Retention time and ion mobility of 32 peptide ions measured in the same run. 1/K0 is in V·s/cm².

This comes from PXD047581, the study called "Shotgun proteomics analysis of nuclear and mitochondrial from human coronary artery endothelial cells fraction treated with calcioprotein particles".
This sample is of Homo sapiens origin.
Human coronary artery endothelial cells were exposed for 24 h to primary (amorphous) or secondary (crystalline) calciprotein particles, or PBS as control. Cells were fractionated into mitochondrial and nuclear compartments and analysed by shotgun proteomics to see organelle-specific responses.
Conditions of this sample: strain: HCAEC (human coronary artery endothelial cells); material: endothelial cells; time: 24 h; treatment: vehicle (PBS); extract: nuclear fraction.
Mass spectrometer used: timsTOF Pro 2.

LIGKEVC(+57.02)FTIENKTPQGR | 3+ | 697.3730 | 22.6 min | 0.934
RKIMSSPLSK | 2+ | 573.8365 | 9.2 min | 0.919
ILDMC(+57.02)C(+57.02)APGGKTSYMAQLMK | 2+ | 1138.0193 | 36.1 min | 1.253
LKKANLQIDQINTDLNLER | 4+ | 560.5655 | 30.2 min | 0.803
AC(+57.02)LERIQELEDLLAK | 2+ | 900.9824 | 43.4 min | 1.150
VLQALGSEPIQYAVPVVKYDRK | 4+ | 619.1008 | 36.8 min | 0.863
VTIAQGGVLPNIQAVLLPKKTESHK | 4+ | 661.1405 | 40.1 min | 0.918
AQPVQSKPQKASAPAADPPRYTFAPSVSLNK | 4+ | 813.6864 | 23.6 min | 1.047
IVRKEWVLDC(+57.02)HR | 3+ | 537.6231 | 12.2 min | 0.837
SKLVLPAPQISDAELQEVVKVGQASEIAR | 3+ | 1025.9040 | 45.8 min | 1.100
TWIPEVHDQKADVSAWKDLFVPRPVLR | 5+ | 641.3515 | 44.0 min | 0.941
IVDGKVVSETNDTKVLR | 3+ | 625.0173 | 16.9 min | 0.907
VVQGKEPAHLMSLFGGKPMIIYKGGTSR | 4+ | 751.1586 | 33.3 min | 1.025
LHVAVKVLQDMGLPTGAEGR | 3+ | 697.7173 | 35.8 min | 0.995
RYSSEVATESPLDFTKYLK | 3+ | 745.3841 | 39.3 min | 1.018
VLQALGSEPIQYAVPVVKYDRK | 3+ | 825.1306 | 36.7 min | 1.005
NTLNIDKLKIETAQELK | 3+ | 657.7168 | 29.8 min | 0.942
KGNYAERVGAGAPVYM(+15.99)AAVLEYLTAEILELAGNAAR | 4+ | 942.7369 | 54.4 min | 0.915
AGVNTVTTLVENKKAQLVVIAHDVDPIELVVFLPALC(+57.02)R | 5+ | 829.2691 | 52.3 min | 1.089
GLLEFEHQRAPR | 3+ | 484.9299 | 16.8 min | 0.818
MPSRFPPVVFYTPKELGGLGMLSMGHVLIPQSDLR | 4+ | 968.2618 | 50.9 min | 1.207
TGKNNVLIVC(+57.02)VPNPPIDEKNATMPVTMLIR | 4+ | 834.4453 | 47.0 min | 1.034
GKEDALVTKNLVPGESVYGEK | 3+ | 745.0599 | 25.7 min | 0.919
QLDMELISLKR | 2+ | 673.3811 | 33.1 min | 0.985
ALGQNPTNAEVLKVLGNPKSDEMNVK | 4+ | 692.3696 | 33.0 min | 0.969
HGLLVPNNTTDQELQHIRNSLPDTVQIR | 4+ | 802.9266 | 39.8 min | 0.994
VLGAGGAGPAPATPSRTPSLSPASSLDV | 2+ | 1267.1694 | 38.3 min | 1.283
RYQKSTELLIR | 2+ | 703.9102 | 11.6 min | 1.011
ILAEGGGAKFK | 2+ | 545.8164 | 11.5 min | 0.933
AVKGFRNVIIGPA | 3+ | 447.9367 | 24.3 min | 0.724
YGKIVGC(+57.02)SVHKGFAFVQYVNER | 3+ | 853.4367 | 28.0 min | 1.012
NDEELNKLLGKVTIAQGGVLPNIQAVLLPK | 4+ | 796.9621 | 51.2 min | 1.048